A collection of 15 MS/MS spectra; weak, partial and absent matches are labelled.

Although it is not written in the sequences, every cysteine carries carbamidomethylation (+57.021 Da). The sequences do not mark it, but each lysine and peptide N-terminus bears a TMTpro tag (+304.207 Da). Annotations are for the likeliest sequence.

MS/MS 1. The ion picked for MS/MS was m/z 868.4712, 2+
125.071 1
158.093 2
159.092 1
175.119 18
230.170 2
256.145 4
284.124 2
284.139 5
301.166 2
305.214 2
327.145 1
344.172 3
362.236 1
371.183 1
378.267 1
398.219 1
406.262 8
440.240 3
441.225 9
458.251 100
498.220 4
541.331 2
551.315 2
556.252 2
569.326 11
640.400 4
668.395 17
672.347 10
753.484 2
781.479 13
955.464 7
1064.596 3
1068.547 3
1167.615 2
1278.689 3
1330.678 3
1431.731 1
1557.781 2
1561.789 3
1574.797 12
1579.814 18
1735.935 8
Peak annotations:
y1 175.119
y3 458.251
y5 672.347
y8 955.464
y9 1068.547
y10 1167.615
y11 1330.678
b1 406.262
b2 569.326
b3 668.395
b4 781.479
b7 1064.596
b9 1278.689
y1-NH3 158.093
y2-NH3 344.172
y3-H2O 440.240
y3-NH3 441.225
y4-NH3 556.252
b2-H2O 551.315
a1 378.267
a2 541.331
a3 640.400
a4 753.484
precursor 1735.935
PW-CO internal 256.145
PAD internal 284.124
PW internal 284.139
PADVD internal 498.220
immonium W 159.092
intact tag 305.214
Peptide: TYVLPADVDPWR
Confidence in the match: very high
Chemical formula: C75[13C]7H123N17[15N]2O22
Intensity explained: 85%
Organism: Homo sapiens

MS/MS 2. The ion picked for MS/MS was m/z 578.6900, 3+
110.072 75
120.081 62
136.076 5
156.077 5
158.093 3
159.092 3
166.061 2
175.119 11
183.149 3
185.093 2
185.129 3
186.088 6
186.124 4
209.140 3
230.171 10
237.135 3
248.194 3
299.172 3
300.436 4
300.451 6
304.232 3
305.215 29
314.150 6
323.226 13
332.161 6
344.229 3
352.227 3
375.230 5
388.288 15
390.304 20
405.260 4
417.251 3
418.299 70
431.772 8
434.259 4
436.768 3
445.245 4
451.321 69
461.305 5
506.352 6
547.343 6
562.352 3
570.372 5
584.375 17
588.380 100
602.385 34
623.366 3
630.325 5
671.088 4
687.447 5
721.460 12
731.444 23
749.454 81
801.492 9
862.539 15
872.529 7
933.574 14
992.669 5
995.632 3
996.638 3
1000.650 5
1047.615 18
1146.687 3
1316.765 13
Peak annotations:
y1 451.321
y2 588.380
y3 687.447
y3^2 344.229
y4 801.492
y5 872.529
y5^2 436.768
y9 1316.765
b1 418.299
b3 602.385
b4 749.454
b5 862.539
b6 933.574
b7 1047.615
b8 1146.687
y2-H2O 570.372
b3-H2O 584.375
b4-H2O 731.444
a1 390.304
a4 721.460
AN-CO internal 158.093
PS internal 185.093
LA internal 185.129
AN internal 186.088
VH-CO internal 209.140
VH internal 237.135
LAN internal 299.172
PSF-H2O internal 314.150
PSF internal 332.161
PSFL internal 445.245
PSFLAN internal 630.325
immonium H 110.072
immonium F 120.081
intact tag 305.215
Peptide: LPSFLANVHK
Confidence in the match: very high
Chemical formula: C69[13C]14H134N16[15N]4O19
Intensity explained: 82%
Organism: Homo sapiens

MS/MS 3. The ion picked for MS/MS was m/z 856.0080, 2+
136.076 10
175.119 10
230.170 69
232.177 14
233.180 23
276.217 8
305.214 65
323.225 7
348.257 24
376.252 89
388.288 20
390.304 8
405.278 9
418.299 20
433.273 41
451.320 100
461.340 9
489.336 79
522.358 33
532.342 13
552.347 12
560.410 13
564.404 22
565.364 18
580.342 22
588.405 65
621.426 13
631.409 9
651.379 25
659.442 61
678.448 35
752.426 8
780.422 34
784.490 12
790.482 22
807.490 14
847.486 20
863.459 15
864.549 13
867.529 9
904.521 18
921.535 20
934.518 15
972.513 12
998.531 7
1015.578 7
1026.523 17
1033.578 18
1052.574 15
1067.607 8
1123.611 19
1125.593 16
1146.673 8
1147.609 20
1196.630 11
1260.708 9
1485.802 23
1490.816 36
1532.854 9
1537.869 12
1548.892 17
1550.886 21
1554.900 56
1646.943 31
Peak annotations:
y1 451.320
y2 564.404
y3 678.448
y4 807.490
y5 921.535
y6 1052.574
y7 1123.611
b1 376.252
b2 489.336
b3 588.405
b4 659.442
b5 790.482
b6 904.521
b7 1033.578
b8 1147.609
a1 348.257
a2 461.340
a3 560.410
intact tag 305.214
Peptide: ALVAMNENLK
Confidence in the match: very high
Chemical formula: C63[13C]14H133N15[15N]4O21S
Intensity explained: 47%
Organism: Homo sapiens

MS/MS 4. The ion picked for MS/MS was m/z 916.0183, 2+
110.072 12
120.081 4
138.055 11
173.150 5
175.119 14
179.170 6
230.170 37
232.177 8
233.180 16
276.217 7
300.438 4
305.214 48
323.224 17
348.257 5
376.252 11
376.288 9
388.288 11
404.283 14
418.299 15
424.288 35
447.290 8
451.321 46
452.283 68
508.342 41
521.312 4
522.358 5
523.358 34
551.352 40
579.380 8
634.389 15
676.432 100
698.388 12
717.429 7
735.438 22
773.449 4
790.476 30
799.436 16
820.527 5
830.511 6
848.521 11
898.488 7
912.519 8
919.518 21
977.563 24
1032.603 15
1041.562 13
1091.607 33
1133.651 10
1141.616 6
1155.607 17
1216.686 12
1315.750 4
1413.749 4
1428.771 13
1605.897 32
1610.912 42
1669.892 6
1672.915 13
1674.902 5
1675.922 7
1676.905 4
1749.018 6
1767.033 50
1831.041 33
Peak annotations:
y1 451.321
y2 508.342
y3 579.380
y4 676.432
y5 790.476
y6 919.518
y7 1032.603
y8 1133.651
b1 452.283
b2 551.352
b3 698.388
b4 799.436
b5 912.519
b6 1041.562
b7 1155.607
y5-NH3 773.449
y9-CH4SO 1216.686
y10-CH4SO 1315.750
b3-CH4SO 634.389
b4-CH4SO 735.438
b5-CH4SO 848.521
b6-CH4SO 977.563
b7-CH4SO 1091.607
a1 424.288
a2 523.358
precursor 1831.041
immonium F 120.081
intact tag 305.214
Peptide: FVM(ox)TIENPAGK
Confidence in the match: very high
Chemical formula: C70[13C]14H137N15[15N]4O23S
Intensity explained: 62%
Organism: Homo sapiens

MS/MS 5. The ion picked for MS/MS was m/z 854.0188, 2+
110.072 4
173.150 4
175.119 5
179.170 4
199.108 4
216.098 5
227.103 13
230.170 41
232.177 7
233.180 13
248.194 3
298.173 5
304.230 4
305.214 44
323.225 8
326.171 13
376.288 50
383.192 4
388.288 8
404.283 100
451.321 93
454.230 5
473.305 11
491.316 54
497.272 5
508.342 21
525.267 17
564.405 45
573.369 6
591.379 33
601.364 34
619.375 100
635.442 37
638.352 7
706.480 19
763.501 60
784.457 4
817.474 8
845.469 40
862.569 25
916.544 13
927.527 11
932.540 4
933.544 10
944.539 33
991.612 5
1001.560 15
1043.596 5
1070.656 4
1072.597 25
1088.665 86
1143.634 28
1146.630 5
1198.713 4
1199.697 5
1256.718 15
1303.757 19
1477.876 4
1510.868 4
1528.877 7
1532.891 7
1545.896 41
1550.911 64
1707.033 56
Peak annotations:
y1 451.321
y2 564.405
y3 635.442
y4 706.480
y5 763.501
y6 862.569
y7 991.612
y8 1088.665
y10 1303.757
b1 404.283
b2 491.316
b3 619.375
b5 845.469
b6 944.539
b7 1001.560
b8 1072.597
b9 1143.634
b10 1256.718
y8-H2O 1070.656
y9-H2O 1198.713
y9-NH3 1199.697
b2-H2O 473.305
b3-H2O 601.364
a1 376.288
a3 591.379
a5 817.474
a6 916.544
precursor 1707.033
PE-CO internal 199.108
SQ internal 216.098
PE internal 227.103
PEV internal 326.171
PEVG internal 383.192
QPEV internal 454.230
PEVGAA internal 525.267
intact tag 305.214
Peptide: VSQPEVGAAIK
Confidence in the match: very high
Chemical formula: C64[13C]14H133N15[15N]4O22
Intensity explained: 78%
Organism: Homo sapiens

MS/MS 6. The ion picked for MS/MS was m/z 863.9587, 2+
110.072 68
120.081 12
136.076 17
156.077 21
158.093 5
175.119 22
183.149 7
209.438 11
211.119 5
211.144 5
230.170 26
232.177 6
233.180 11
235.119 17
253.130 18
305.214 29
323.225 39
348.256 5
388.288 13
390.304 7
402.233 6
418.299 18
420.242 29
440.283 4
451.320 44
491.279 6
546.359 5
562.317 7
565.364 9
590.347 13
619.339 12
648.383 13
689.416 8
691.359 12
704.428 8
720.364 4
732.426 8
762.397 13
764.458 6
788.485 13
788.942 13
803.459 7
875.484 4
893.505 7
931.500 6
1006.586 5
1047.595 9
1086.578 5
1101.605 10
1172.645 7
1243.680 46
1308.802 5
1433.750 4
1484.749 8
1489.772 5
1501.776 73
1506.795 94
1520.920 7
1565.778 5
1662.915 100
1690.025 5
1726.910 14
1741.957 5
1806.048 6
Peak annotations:
y1 175.119
y6 648.383
b1 420.242
b2 491.279
b3 562.317
b4 619.339
b5 732.426
b6 803.459
y1-NH3 158.093
y9-CH4SO 931.500
y11-CH4SO 1101.605
y12-CH4SO 1172.645
y13-CH4SO 1243.680
b9-CH4SO 1086.578
a5 704.428
precursor 1726.910
immonium F 120.081
intact tag 305.214
Peptide: DAAGIAM(ox)EAIAFAR
Confidence in the match: high
Chemical formula: C69[13C]7H124N18[15N]2O23S
Intensity explained: 24%
Organism: Homo sapiens

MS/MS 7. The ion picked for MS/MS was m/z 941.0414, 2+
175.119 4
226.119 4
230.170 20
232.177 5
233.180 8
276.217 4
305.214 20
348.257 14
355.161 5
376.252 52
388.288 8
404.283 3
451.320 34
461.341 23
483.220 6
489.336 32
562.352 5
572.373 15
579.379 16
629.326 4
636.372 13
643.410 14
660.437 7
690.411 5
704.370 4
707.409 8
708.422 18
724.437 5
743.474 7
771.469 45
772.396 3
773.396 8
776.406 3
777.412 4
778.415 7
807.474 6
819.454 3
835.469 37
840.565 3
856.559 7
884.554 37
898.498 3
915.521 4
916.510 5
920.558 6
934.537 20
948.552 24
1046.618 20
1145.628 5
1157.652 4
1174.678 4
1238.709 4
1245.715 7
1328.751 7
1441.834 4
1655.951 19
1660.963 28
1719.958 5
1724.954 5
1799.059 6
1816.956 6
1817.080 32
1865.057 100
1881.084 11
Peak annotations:
y1 451.320
y2 579.379
y3 708.422
y6 1046.618
y7 1174.678
y8 1245.715
b1 376.252
b2 489.336
b3 636.372
b4 707.409
b5 835.469
b6 948.552
y2-NH3 562.352
y3-H2O 690.411
y4-NH3 819.454
y5-H2O 915.521
y5-NH3 916.510
y7-NH3 1157.652
y9-CH4SO 1328.751
y10-CH4SO 1441.834
b3-CH4SO 572.373
b4-CH4SO 643.410
b5-CH4SO 771.469
b6-CH4SO 884.554
b9-CH4SO 1238.709
a1 348.257
a2 461.341
a5 807.474
a6 920.558
precursor 1881.084
PQE internal 355.161
PQEQ internal 483.220
intact tag 305.214
Peptide: AIM(ox)AQLPQEQK
Confidence in the match: very high
Chemical formula: C70[13C]14H143N17[15N]4O24S
Intensity explained: 60%
Organism: Homo sapiens

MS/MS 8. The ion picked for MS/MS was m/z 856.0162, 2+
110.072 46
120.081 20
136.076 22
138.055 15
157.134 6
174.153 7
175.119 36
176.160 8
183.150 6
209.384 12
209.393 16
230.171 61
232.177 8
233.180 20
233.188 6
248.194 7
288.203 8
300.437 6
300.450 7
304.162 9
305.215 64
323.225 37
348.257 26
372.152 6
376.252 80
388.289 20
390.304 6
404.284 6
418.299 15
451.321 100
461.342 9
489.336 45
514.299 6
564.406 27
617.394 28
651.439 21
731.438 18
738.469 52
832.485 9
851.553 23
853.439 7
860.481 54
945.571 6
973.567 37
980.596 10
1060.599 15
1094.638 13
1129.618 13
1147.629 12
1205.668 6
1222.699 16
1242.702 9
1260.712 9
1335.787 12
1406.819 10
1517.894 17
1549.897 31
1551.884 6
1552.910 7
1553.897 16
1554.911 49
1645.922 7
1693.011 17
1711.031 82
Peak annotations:
y1 451.321
y2 564.406
y3 651.439
y4 738.469
y5 851.553
y6 980.596
y7 1094.638
y8 1222.699
y9 1335.787
b1 376.252
b2 489.336
b3 617.394
b4 731.438
b5 860.481
b6 973.567
b7 1060.599
b8 1147.629
b9 1260.712
y8-NH3 1205.668
b8-H2O 1129.618
b9-H2O 1242.702
a1 348.257
a2 461.342
a5 832.485
a6 945.571
precursor 1711.031
QNE internal 372.152
intact tag 305.215
Peptide: AIQNEISSLK
Confidence in the match: very high
Chemical formula: C63[13C]14H133N15[15N]4O23
Intensity explained: 58%
Organism: Homo sapiens

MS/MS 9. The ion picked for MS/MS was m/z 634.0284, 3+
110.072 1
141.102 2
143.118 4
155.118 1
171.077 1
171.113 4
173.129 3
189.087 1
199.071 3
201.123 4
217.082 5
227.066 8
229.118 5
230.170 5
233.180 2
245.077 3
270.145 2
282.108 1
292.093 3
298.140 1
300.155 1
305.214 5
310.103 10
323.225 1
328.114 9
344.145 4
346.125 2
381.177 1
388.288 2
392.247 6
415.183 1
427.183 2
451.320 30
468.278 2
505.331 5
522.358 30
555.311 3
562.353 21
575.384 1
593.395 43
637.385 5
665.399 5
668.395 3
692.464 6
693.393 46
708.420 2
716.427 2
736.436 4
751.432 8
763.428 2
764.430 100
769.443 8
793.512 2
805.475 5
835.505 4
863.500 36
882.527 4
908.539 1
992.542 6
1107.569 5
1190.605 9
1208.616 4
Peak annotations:
y1 451.320
y2 522.358
y3 593.395
y4 692.464
y5 793.512
y6 908.539
b1 392.247
b2 505.331
b3 562.353
b4 693.393
b5 764.430
b6 863.500
b7 992.542
b8 1107.569
b9 1208.616
y3-H2O 575.384
b9-H2O 1190.605
a4 665.399
a5 736.436
a6 835.505
LG-CO internal 143.118
LG internal 171.113
TV-CO internal 173.129
DT-CO internal 189.087
DT-H2O internal 199.071
TV internal 201.123
DT internal 217.082
ED-H2O internal 227.066
VE internal 229.118
ED internal 245.077
AVE internal 300.155
EDT-H2O internal 328.114
VED internal 344.145
EDT internal 346.125
AVED internal 415.183
intact tag 305.214
Peptide: SLGMAVEDTVAAK
Confidence in the match: very high
Chemical formula: C70[13C]14H144N16[15N]4O26S
Intensity explained: 84%
Organism: Homo sapiens

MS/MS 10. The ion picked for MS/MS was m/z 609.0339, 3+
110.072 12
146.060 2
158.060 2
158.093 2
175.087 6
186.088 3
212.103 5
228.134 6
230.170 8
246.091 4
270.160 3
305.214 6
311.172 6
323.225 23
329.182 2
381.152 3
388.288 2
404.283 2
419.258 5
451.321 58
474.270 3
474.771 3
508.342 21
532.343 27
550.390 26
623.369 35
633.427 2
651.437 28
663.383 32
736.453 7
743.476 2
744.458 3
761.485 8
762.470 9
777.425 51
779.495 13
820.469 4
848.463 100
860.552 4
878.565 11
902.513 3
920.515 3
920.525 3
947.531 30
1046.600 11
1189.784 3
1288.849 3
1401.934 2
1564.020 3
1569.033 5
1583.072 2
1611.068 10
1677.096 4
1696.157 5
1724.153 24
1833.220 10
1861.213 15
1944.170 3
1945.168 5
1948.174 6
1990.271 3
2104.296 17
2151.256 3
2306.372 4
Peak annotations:
y1 451.321
y2 550.390
y3 651.437
y4 779.495
y5 878.565
b1 419.258
b2 532.343
b3 663.383
b4 777.425
b5 848.463
b6 947.531
b7 1046.600
y3-H2O 633.427
y4-H2O 761.485
y4-NH3 762.470
y5-H2O 860.552
a5 820.469
NA-CO internal 158.093
NA internal 186.088
VQ internal 228.134
MN internal 246.091
VQT-H2O internal 311.172
VQT internal 329.182
intact tag 305.214
Peptide: NLMNAVVQTVK
Confidence in the match: very high
Chemical formula: C68[13C]14H143N17[15N]4O22S
Intensity explained: 62%

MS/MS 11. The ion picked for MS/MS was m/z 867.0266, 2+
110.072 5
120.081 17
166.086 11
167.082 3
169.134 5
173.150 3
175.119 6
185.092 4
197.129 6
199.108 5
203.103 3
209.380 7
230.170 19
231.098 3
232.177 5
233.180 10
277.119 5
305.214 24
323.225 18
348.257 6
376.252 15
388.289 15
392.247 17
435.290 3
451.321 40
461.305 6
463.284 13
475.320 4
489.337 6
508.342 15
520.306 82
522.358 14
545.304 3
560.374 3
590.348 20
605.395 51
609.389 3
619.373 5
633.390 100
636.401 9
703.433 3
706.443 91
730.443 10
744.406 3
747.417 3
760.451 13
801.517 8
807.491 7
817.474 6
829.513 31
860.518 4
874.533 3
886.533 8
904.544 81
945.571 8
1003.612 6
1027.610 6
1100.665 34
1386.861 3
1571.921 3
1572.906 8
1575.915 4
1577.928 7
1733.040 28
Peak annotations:
y1 451.321
y2 522.358
y3 609.389
y4 706.443
y5 807.491
y6 904.544
y7 1003.612
y8 1100.665
b1 392.247
b2 463.284
b3 520.306
b4 633.390
b5 730.443
b6 829.513
b8 1027.610
y6-H2O 886.533
a2 435.290
a4 605.395
a6 801.517
precursor 1733.040
PS-H2O internal 167.082
PV-CO internal 169.134
PS internal 185.092
PV internal 197.129
PT internal 199.108
intact tag 305.214
Peptide: SAGIPVPTPSAK
Confidence in the match: very high
Chemical formula: C66[13C]14H135N15[15N]4O22
Intensity explained: 70%
Organism: Homo sapiens

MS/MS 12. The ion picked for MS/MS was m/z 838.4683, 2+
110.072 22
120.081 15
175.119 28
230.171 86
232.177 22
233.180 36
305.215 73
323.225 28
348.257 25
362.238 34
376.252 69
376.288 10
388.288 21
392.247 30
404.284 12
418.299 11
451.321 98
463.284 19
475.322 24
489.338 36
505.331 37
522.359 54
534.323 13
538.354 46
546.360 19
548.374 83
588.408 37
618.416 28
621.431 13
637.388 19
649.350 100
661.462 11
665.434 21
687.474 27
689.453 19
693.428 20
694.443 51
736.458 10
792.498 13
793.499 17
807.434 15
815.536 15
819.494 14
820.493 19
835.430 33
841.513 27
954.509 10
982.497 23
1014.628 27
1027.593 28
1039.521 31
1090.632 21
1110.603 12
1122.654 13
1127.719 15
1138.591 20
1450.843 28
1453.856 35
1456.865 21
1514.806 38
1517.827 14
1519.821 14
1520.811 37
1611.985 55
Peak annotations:
y1 451.321
y2 538.354
y4 694.443
y5 841.513
y6 1027.593
b1 362.238
b2 463.284
b3 534.323
b4 649.350
b5 835.430
b6 982.497
b7 1039.521
b8 1138.591
a5 807.434
a6 954.509
immonium F 120.081
intact tag 305.215
Peptide: GTADWFGVSK
Confidence in the match: very high
Chemical formula: C65[13C]14H120N14[15N]4O21
Intensity explained: 33%
Organism: Homo sapiens

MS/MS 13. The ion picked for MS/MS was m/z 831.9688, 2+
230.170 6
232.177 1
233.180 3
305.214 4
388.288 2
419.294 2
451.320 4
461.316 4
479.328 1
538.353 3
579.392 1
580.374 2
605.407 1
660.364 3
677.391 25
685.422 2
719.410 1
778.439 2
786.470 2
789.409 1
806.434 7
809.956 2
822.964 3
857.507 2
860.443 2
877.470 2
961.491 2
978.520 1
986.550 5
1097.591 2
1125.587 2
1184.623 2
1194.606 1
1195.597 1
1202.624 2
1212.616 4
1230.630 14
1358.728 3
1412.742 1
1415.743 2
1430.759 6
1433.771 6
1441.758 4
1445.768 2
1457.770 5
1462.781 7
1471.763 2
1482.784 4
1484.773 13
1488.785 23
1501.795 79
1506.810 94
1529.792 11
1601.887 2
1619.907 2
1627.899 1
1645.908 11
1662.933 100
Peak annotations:
y1 451.320
y2 538.353
y3 685.422
y4 786.470
y5 857.507
y6 986.550
y8 1202.624
b1 461.316
b3 677.391
b4 806.434
b5 877.470
b6 978.520
b7 1125.587
b8 1212.616
y8-H2O 1184.623
b3-NH3 660.364
b4-NH3 789.409
b5-NH3 860.443
b6-NH3 961.491
b8-H2O 1194.606
b8-NH3 1195.597
a4 778.439
a7 1097.591
precursor-H2O^2 822.964
precursor 1662.933
intact tag 305.214
Peptide: RTDEATFSK
Confidence in the match: very high
Chemical formula: C60[13C]14H121N15[15N]4O23
Intensity explained: 37%
Organism: Homo sapiens

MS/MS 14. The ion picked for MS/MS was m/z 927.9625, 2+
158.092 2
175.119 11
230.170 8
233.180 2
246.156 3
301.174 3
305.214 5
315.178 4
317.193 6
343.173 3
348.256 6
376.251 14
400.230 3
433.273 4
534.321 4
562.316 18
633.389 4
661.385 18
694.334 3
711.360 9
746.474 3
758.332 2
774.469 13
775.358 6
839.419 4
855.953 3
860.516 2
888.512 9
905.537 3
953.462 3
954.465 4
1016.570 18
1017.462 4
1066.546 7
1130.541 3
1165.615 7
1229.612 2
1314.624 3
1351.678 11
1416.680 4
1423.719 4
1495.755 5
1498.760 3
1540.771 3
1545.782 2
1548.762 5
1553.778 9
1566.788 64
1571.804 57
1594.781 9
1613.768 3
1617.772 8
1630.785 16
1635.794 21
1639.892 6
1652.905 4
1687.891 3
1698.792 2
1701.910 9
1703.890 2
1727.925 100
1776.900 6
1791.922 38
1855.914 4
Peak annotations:
y1 175.119
y2 246.156
y3 317.193
b1 376.251
b2 433.273
b3 562.316
b4 661.385
b5 774.469
b6 888.512
b7 1016.570
y1-NH3 158.092
y4-CH4SO 400.230
y7-CH4SO 775.358
y9-CH4SO 1017.462
y10-CH4SO 1130.541
y11-CH4SO 1229.612
b12-CH4SO 1545.782
a1 348.256
a3 534.321
a4 633.389
a5 746.474
a6 860.516
intact tag 305.214
Peptide: AGEVINQPM(ox)MM(ox)AAR
Confidence in the match: low
Competing matches: AGEVINQPM(ox)M(ox)MAAR, very low; AGEVINQPMM(ox)M(ox)AAR, very low
The fragments leave the site open.
Organism: Homo sapiens

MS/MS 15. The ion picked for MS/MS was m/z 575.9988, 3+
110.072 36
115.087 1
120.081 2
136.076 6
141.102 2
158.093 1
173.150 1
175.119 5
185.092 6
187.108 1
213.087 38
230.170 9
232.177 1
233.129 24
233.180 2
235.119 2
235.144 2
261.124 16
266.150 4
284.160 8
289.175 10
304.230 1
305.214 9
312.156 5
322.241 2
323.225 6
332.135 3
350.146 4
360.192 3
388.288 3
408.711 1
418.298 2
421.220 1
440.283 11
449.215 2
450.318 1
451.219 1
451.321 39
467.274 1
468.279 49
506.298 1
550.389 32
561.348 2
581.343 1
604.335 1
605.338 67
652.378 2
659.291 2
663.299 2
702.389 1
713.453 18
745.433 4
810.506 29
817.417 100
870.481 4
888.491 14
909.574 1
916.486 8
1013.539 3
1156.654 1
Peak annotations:
y1 451.321
y2 550.389
y3 713.453
y4 810.506
y5 909.574
b1 468.279
b2 605.338
b3 702.389
b4 817.417
b5 916.486
b6 1013.539
a1 440.283
a5 888.491
PD-CO internal 185.092
PD internal 213.087
PY-CO internal 233.129
HP internal 235.119
PY internal 261.124
PDV internal 312.156
HPD internal 350.146
VPY internal 360.192
HPDV internal 449.215
immonium H 110.072
immonium Y 136.076
intact tag 305.214
Peptide: YHPDVPYVK
Confidence in the match: very high
Chemical formula: C70[13C]14H126N14[15N]4O20
Intensity explained: 85%
Organism: Homo sapiens

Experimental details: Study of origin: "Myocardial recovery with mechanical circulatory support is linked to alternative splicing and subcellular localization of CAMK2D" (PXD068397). The sample is from Homo sapiens. Proteins were cut into peptides with trypsin. Acquisition was done on Q Exactive HF-X. Note that fragments of known charge are reported as if singly charged.